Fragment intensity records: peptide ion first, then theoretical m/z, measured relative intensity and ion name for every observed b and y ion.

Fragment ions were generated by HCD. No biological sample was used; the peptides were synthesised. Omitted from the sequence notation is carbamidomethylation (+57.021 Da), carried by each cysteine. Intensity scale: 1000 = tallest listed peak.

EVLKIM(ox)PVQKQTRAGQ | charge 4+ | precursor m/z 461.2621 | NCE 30
[556.812,1000] y10++
[538.643,540] y14+++
[500.949,430] y13+++
[660.342,280] y6
[686.872,280] y12++
[532.284,250] y5
[147.076,170] y1
[630.330,160] y11++
[788.437,140] y7
[458.752,110] y8++
[750.919,100] y13++
[916.496,90] y8
[394.722,60] y7++
[431.236,60] y4
[508.286,60] y9++
[371.544,50] y10+++
[565.991,40] b15+++
[655.879,40] b11++
[1112.617,40] y10
[204.098,30] y2
[229.118,30] b2
[458.250,30] y12+++
[571.666,30] y15+++
[275.135,20] y3
[523.304,20] b13+++
[330.675,10] y6++

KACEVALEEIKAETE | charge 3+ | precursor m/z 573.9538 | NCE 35
[659.318,1000] b6
[148.060,910] y1
[588.281,420] b5
[772.402,380] b7
[577.283,370] y5
[249.108,350] y2
[690.367,240] y6
[489.213,230] b4
[819.409,190] y7
[1030.487,140] b9
[948.452,130] y8
[901.445,120] b8
[200.139,80] b2
[1143.571,80] b10
[736.377,70] b13++
[245.110,50] b4++
[294.644,50] b5++
[330.163,50] b6++
[671.855,50] b12++
[636.337,40] b11++
[449.188,20] y4
[1061.536,20] y9
[378.151,10] y3
[386.705,10] b7++
[451.226,10] b8++

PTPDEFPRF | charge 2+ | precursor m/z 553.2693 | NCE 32
[907.431,1000] y7
[695.351,450] y5
[454.219,430] y7++
[810.378,390] y6
[199.108,250] b2
[566.309,200] y4
[419.240,150] y3
[1008.479,80] y8
[504.743,60] y8++
[166.086,30] y1

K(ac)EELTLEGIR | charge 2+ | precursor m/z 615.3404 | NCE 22
[930.525,1000] y8
[300.155,710] b2
[688.399,610] y6
[801.483,420] y7
[429.198,400] b3
[345.224,320] y3
[587.351,310] y5
[542.282,270] b4
[474.267,230] y4
[1059.568,170] y9
[643.330,140] b5
[175.119,130] y1
[885.456,110] b7
[756.414,80] b6
[1055.562,70] b9
[288.203,30] y2
[942.478,20] b8

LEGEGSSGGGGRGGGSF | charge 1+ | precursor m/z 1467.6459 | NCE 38
[1225.519,1000] y15
[1039.455,940] y13
[1044.470,460] b12
[808.370,450] y10
[1302.567,370] b16
[243.134,310] b2
[895.402,260] y11
[751.348,240] y9
[694.327,220] y8
[300.155,200] b3
[253.118,180] y2
[580.284,170] y6
[166.086,150] y1
[637.305,130] y7
[573.251,120] b6
[1158.513,110] b14
[1101.492,100] b13
[429.198,90] b4

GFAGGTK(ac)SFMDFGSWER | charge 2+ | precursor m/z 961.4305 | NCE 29
[1261.531,1000] y10
[1027.430,590] y8
[781.363,510] y6
[1174.499,490] y9
[896.390,450] y7
[1431.636,360] y11
[634.294,340] y5
[205.097,250] b2
[490.241,170] y3
[175.119,160] y1
[304.162,150] y2
[1589.705,80] y13
[1646.727,80] y14
[577.273,60] y4
[276.134,40] b3
[859.386,40] y15++